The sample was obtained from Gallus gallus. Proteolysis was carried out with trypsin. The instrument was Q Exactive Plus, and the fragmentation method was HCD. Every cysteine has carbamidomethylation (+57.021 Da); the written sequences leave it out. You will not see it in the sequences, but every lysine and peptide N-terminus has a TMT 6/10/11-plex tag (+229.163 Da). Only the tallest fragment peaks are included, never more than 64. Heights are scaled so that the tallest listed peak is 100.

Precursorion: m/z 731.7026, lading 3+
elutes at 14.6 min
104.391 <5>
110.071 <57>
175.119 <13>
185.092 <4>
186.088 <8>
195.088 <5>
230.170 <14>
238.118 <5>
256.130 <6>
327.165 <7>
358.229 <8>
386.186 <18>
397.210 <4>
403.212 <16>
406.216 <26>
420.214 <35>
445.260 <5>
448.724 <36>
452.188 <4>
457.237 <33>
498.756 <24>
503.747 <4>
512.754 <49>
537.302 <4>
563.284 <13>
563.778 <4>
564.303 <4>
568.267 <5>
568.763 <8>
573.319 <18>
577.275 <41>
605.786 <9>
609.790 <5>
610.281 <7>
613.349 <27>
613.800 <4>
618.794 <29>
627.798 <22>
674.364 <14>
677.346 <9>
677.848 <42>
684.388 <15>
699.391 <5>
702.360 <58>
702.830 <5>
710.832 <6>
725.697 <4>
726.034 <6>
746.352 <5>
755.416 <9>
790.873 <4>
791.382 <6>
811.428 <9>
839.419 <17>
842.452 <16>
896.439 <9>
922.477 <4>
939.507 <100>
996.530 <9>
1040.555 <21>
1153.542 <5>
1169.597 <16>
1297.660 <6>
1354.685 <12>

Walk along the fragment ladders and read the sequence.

For precursor m/z 731.7026 and charge 3+: neutral mass 2192.086 Da.

y-ion series, C-terminus onward, starting at 19.018 (water plus a proton):
y1 175.119: +156.101 = R
y3 403.212: +228.093 = a gap that may be D + L/I, or E + V, or M + P, or N + N (this step gives no order)
y5 613.349: +210.137 = a gap that may be L/I + P (this step gives no order)
y6 684.388: +71.039 = A
y7 755.416: +71.028 = A
y8 842.452: +87.036 = S
y9 939.507: +97.055 = P
y10 1040.555: +101.048 = T
y11 1169.597: +129.042 = E
y12 1297.660: +128.063 = Q
y13 1354.685: +57.025 = G
Delta mass, final y ion to intact peptide (MH+): 838.41 = an unread stretch

b ladder, read from the N-terminal end, beginning with a proton (1.007):
b1 358.229: +357.222 = Q with the terminal +229.16
b2 445.260: +87.031 = S
b3 573.319: +128.059 = Q
b4 702.360: +129.041 = E
b5 839.419: +137.059 = H
b6 896.439: +57.020 = G
b8 1153.542: +257.103 = a gap that may be A + W, or C(+57.02) + P, or E + Q (this step gives no order)

So far the sequence reads QSQEHGQETPSAA(210.137 Da)(228.093 Da)R, with masses in place of the unread parts.

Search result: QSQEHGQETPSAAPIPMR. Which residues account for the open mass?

PI weighs 210.137, for the gap of 210.137.
PM weighs 228.093, for the gap of 228.093.
Calculated mass 2192.085 Da; observed 2192.086 Da.

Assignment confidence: 99%
Matched peaks:
immonium H	110.071
y_1	175.119
PS internal	185.092
GQ internal	186.088
HG internal	195.088
intact tag	230.170
PSA-H2O internal	238.118
PSA internal	256.130
PSAA internal	327.165
b_1	358.229
y_3-NH3	386.186
y_3	403.212
b_5²⁺	420.214
b_2	445.260
b_6²⁺	448.724
QEHG internal	452.188
b_7-H2O²⁺	503.747
b_7²⁺	512.754
PSAAPI internal	537.302
b_8-H2O²⁺	568.267
b_8-NH3²⁺	568.763
b_3	573.319
b_8²⁺	577.275
y_5	613.349
b_9-H2O²⁺	618.794
b_9²⁺	627.798
a_4	674.364
y_13²⁺	677.848
y_6	684.388
b_4	702.360
b_11-H2O²⁺	710.832
precursor-H2O³⁺	725.697
precursor-H2O³⁺ isotope	726.034
b_12-H2O²⁺	746.352
y_7	755.416
b_13²⁺	790.873
b_13²⁺ isotope	791.382
a_5	811.428
b_5	839.419
y_8	842.452
b_6	896.439
y_9-NH3	922.477
y_9	939.507
y_10	1040.555
b_8	1153.542
y_11	1169.597
y_12	1297.660
y_13	1354.685